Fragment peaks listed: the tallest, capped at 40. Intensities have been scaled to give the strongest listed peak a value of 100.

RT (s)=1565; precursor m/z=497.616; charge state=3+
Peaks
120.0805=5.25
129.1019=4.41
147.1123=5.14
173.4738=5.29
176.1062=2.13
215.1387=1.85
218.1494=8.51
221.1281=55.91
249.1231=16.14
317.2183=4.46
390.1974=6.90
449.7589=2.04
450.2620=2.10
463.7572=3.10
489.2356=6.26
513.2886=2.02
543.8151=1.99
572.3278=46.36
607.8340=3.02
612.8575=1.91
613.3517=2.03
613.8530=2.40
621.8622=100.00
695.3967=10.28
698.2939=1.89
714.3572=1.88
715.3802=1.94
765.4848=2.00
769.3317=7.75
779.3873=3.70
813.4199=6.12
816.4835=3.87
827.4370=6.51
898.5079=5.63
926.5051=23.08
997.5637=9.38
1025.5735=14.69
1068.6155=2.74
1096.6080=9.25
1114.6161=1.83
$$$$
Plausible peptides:
  TFVGNRPTTSIVAK, near certain, 99%
Modifications: none
Elemental formula: C66H111N19O20
Matched intensity: 68%
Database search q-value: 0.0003
Precursor neutral mass: 1489.826 Da
Labelled peaks: y(12)^2+ at 621.8622 | a(2) at 221.1281 | y(11)^2+ at 572.3278 | b(2) at 249.1231 | y(13)^2+ at 695.3967 | y(2) at 218.1494 | imm(F) at 120.0805 | y(1) at 147.1123 | y(3) at 317.2183 | y(1)-18 at 129.1019 | y(8) at 816.4835 | y(10)-18 at 1068.6155 | y(12)-17^2+ 13C at 613.8530 | y(12)-17^2+ at 613.3517 | y(10)^2+ at 543.8151 | y(12)-18^2+ at 612.8575

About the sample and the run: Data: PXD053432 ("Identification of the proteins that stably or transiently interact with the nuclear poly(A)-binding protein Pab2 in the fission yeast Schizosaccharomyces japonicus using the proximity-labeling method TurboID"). The biological material was derived from Schizosaccharomyces japonicus. Recorded for this sample: material: vegetative cells; genotype: Pab2-TurboID fusion; treatment: bait: Pab2-TurboID proximity labeling; extract: streptavidin enrichment of biotinylated proteins. Proteolysis: trypsin. Fragment spectra were generated by HCD and measured on Orbitrap Fusion.